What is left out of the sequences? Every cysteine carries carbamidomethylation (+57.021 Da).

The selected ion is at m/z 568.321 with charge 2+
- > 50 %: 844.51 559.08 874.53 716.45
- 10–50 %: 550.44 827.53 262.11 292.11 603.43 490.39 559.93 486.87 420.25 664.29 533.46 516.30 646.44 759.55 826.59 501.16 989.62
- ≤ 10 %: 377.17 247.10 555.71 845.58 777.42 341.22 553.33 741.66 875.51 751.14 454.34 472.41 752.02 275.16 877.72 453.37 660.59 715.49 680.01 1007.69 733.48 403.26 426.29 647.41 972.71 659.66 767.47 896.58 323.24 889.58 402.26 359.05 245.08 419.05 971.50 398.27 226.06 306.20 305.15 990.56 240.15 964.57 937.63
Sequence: YKQLILDDK (prob. 99%)
Theoretical neutral mass: 1134.6285 Da | Bond coverage: 8 of 8 | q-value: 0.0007 | Protein: UPF0355 protein SAV0387 (SAV0387, Q99WJ2) | Protein positions: 88-96 | Residues the ladder does not order: none
Marked peaks:
- 844.51: y7
- 559.08: parent-H2O^2
- 874.53: b7
- 716.45: y6
- 827.53: y7-NH3
- 262.11: y2
- 292.11: b2
- 603.43: y5
- 490.39: y4
- 486.87: y8^2
- 420.25: b3
- 533.46: b4
- 516.30: b4-NH3
- 646.44: b5
- 759.55: b6
- 826.59: y7-H2O
- 989.62: b8
- 377.17: y3
- 845.58: y7 13C
- 875.51: b7 13C
- 275.16: b2-NH3
- 403.26: b3-NH3
- 647.41: b5 13C
- 402.26: b3-H2O
- 971.50: b8-H2O
- 990.56: b8 13C

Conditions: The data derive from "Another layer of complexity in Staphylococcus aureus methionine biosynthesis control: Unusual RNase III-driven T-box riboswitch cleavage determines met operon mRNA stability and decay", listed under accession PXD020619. Sample organism: Staphylococcus aureus subsp. aureus str. Newman. Experimental condition: strain: Newman; material: cells; medium: chemically defined medium without methionine; treatment: methionine addition after methionine deprivation; dose: 10 mM methionine. The protease here was trypsin. Fragment tolerance: 0.5 m/z.